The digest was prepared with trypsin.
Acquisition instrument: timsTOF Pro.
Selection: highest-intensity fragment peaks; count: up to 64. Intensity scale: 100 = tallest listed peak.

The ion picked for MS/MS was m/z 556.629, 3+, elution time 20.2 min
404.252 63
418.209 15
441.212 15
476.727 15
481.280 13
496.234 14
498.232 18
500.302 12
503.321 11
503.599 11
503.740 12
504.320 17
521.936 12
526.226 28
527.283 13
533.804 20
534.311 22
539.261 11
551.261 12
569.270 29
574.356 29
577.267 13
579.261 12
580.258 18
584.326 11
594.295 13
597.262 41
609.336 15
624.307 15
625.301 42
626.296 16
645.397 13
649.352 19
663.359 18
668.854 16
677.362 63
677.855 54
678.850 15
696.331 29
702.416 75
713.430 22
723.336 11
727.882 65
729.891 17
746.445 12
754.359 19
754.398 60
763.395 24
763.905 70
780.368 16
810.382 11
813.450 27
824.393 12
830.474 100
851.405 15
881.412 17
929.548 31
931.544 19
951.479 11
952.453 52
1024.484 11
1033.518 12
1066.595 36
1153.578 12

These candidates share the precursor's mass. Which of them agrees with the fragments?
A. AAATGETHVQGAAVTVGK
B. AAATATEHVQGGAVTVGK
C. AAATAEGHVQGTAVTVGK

Answer: A
How many b and y ions does each candidate match? 13 for A, 6 for B and 6 for C.

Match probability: 99%
Peak labels:
- y4, 404.252
- y5 +V, 503.321
- y6 +A, 574.356
- y7 +A, 645.397
- y8 +G, 702.416
- y9 +Q, 830.474
- y10 +V, 929.548
- y11 +H, 1066.595
- y11(2+), 533.804
- y12(2+) +T, 584.326
- y14(2+) +GE, 677.362
- y15(2+) +T, 727.882
- y16(2+) +A, 763.395
- y9-NH3, 813.450
- y14-NH3(2+), 668.854
- y16-H2O(2+), 754.398
- b11-NH3(2+), 503.740
- b12-NH3(2+), 539.261
- b14-NH3(2+), 624.307
- y11(2+)+i, 534.311